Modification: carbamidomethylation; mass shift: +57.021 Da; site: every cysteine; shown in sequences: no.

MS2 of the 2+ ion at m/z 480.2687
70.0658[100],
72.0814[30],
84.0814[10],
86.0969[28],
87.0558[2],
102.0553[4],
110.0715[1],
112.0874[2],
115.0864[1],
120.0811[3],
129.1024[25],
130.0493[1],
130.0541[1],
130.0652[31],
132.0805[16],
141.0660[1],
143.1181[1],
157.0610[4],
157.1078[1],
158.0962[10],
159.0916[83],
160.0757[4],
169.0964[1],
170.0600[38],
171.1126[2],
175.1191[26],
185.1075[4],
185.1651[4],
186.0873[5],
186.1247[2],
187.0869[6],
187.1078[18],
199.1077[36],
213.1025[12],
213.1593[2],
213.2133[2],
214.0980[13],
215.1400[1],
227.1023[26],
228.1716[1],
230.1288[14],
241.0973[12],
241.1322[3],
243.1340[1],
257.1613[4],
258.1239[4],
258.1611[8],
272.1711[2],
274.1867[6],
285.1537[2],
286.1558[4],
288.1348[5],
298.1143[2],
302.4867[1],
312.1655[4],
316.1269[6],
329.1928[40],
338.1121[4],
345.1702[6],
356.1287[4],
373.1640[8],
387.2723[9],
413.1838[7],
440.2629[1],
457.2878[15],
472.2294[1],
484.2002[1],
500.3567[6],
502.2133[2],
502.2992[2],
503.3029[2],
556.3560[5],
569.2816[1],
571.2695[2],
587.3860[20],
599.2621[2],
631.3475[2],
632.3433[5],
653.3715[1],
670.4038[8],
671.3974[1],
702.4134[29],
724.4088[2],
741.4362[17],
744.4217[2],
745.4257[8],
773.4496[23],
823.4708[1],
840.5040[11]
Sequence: WADSLIVR (99%)
Modifications: none
Elemental formula: C44H70N12O12
Error: -0.8 ppm
Explained intensity: 32%
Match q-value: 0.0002
Stretches of unproven order: none
Marked peaks:
- Imm-W, 159.0916
- Imm-V, 72.0814
- y6, 702.4134
- Imm-L/I, 86.0969
- y1, 175.1191
- y7, 773.4496
- y5, 587.3860
- a2, 230.1288
- y3, 387.2723
- y2, 274.1867
- y4, 500.3567
- y2-17, 257.1613
- b2, 258.1239
- Imm-R-17, 112.0874
- y1-18, 157.1078

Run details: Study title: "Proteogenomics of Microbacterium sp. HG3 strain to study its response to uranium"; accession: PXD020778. Taxon: Microbacterium sp. Recorded for this sample: strain: HG3. The peptides come from proteins digested with trypsin. These spectra were measured on Q Exactive HF.